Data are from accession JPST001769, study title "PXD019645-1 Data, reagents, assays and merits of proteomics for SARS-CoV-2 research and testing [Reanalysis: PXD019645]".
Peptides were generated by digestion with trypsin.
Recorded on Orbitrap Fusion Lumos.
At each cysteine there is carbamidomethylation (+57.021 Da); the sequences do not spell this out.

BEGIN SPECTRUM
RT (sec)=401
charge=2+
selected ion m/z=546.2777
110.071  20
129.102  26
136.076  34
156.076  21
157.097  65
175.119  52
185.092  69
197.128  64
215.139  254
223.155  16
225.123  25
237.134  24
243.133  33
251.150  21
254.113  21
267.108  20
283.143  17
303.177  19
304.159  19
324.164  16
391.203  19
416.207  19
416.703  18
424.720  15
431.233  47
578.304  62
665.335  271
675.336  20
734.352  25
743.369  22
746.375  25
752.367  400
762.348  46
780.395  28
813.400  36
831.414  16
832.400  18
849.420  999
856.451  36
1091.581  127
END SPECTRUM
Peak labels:
175.119: y(1) +R
303.177: y(2) +Q
431.233: y(3) +Q
578.304: y(4) +F
665.335: y(5) +S
752.367: y(6) +S
849.420: y(7) +P
243.133: b(2) +EL
324.164: y(5)-H2O²⁺
734.352: y(6)-H2O
831.414: y(7)-H2O
832.400: y(7)-NH3
416.207: y(7)-H2O²⁺
416.703: y(7)-NH3²⁺
225.123: b(2)-H2O
215.139: a(2)
157.097: PS-CO internal
185.092: PS internal
Best candidate: ELPSSFQQR - confident
PTMs: none
Calculated monoisotopic mass: 1090.5407 Da
Precursor mass error: +0.1 ppm
Explained intensity: 78%
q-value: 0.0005
Stretches of unproven order: E1-L2